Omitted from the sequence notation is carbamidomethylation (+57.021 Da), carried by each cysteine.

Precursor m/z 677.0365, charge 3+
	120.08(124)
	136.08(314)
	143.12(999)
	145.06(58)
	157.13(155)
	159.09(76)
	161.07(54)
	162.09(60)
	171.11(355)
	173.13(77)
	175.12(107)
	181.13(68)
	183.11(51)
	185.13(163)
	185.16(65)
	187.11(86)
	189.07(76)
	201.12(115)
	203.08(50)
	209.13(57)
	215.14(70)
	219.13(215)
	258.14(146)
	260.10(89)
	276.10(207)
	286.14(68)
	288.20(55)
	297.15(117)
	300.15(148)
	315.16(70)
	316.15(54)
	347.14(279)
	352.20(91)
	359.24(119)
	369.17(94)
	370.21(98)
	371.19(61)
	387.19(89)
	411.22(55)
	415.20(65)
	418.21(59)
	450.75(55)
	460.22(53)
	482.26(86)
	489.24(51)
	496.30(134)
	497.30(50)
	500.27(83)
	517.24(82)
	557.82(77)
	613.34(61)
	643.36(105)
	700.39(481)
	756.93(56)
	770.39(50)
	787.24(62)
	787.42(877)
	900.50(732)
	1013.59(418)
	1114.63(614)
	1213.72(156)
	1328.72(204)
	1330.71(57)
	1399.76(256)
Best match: GLSGMAIADVTLLSGFHALR
How sure: 99%
Modifications: none
Molecular formula: C90H149N25O26S
Monoisotopic mass: 2028.0826 Da
Error: +2.5 ppm
Share of listed intensity explained: 79%
Backbone bonds with an ion: 16 of 19
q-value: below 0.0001
Specificity: one end was not made by the enzyme
Identified fragments: 175.12 = y1, 288.20 = y2, 359.24 = y3, 496.30 = y4, 643.36 = y5, 700.39 = y6, 787.42 = y7, 900.50 = y8, 450.75 = y8++, 1013.59 = y9, 1114.63 = y10, 557.82 = y10++, 1328.72 = y12, 1399.76 = y13, 756.93 = y14++, 171.11 = b2, 258.14 = b3, 315.16 = b4, 517.24 = b6, 770.39 = y7-NH3, 297.15 = b4-H2O, 143.12 = a2, 489.24 = a6, 145.06 = internal SG, 157.13 = internal AI-CO, 161.07 = internal GM-CO, 173.13 = internal LS-CO, 183.11 = internal LS-H2O, 185.13 = internal AI, 189.07 = internal GM, 201.12 = internal LS, 203.08 = internal MA, 215.14 = internal TL, 260.10 = internal GMA, 276.10 = internal SGM, 286.14 = internal ADV, 300.15 = internal IAD, 347.14 = internal SGMA, 387.19 = internal ADVT, 120.08 = F immonium

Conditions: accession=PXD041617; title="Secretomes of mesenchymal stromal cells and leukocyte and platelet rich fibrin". The sample derives from Homo sapiens. Conditioned media (48 h supplement-free culture or L-PRF), 3 kDa ultrafiltration, BCA assay, 10 µg protein trypsin digested; 0.5 µg peptides on Ultimate 3000 nano-LC with Orbitrap Exploris 480, label-free quantitation. Experimental condition: material: L-PRF conditioned medium; extract: conditioned medium, 3 kDa ultrafiltration. Enzymatic digestion was performed using trypsin. Fragmented using HCD.